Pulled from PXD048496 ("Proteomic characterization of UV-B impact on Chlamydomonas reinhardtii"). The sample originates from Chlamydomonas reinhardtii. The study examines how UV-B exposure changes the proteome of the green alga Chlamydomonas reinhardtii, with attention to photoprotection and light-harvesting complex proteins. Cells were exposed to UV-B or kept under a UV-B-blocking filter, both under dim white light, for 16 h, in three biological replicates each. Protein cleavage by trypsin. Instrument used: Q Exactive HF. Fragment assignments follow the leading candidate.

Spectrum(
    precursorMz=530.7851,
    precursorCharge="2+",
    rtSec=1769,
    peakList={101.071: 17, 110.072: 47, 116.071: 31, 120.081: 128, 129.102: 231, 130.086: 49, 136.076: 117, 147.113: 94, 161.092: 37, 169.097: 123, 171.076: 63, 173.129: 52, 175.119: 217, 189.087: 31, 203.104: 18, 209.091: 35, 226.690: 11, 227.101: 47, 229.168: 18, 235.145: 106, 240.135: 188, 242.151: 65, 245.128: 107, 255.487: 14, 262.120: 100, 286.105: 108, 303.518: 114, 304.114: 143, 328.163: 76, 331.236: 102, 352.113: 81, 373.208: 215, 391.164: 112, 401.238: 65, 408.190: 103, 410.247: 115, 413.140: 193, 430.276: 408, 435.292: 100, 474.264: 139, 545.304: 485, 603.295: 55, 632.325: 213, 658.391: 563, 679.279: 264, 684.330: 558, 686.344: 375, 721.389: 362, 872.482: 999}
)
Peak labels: 175.119 is y1, 430.276 is y4, 545.304 is y5, 658.391 is y6, 872.482 is y8, 189.087 is b2, 304.114 is b3, 171.076 is b2-H2O, 286.105 is b3-H2O, 684.330 is b7-H2O, 161.092 is a2
Suggested sequence: STDVIDAIAR, very strong, 99%
Mods: none
Error: -0.4 ppm
Intensity explained: 46%
Neutral mass: 1059.556 Da